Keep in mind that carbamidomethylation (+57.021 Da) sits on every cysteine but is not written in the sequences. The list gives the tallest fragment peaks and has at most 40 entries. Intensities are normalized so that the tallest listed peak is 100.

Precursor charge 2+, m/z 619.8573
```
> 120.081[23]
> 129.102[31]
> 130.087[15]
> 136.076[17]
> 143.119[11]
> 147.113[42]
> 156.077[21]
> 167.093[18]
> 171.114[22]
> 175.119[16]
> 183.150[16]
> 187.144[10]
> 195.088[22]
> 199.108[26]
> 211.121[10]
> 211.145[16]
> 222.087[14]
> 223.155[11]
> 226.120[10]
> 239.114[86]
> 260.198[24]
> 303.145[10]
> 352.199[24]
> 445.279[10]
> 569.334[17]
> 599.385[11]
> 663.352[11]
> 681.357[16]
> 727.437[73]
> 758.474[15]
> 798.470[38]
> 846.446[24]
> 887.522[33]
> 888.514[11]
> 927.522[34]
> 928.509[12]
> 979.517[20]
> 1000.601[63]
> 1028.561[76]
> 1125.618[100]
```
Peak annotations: -
Suggested sequence: no reliable match

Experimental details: Biological source: Homo sapiens. Digestion of the proteins employed trypsin.